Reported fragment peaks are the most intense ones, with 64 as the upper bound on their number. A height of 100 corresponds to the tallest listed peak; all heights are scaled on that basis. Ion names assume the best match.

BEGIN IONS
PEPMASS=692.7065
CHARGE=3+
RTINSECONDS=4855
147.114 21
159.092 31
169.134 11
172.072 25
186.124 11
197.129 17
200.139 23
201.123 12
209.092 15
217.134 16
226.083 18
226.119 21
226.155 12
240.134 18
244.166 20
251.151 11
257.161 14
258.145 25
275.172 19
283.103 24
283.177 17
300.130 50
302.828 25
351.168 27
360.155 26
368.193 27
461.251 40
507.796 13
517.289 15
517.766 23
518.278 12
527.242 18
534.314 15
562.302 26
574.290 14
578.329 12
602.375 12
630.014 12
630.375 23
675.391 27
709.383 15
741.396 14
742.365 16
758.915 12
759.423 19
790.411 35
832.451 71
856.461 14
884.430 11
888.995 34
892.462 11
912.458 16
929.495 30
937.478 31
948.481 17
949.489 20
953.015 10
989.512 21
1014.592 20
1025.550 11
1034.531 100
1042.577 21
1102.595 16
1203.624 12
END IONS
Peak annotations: y1 at 147.114, W immonium at 159.092, b2 at 172.072, y2-H2O at 257.161, y2-NH3 at 258.145, y2 at 275.172, b3-NH3 at 283.103, b3 at 300.130, int(PFD) at 360.155, y3 at 461.251, int(FVRN) at 517.289, y8(2+) at 517.766, y4 at 562.302, int(PFDLT) at 574.290, y5 at 675.391, y11(2+) at 709.383, y12(2+) at 758.915, y12(2+) isotope at 759.423, y6 at 790.411, y13(2+) at 832.451, y14(2+) at 888.995, b15-H2O(2+) at 892.462, b8-NH3 at 912.458, b8 at 929.495, y7 at 937.478, y15(2+) at 953.015, b9-NH3 at 1025.550, y8 at 1034.531, b9 at 1042.577
Peptide matches:
- GNQIFVRNLPFDLTWQK - confident
Monoisotopic mass: 2075.0952 Da
Precursor mass error: +1.2 ppm
Bond coverage: 14 of 16
Source protein: Myelin expression factor 2 (Myef2, Q8C854)
Protein positions: 513-529
Organism: Mus musculus
Precursor neutral mass: 2075.098 Da

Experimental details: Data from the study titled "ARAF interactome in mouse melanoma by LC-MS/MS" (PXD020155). Origin (species): Mus musculus. Sample conditions: strain: NRAS-mutated mouse melanoma cells; material: cultured melanoma cells; medium: HAM F-12 with 10% fetal bovine serum; extract: anti-ARAF immunoprecipitation, on-bead tryptic digest. For digestion, trypsin was used. Which instrument and fragmentation? Q Exactive HF-X and HCD.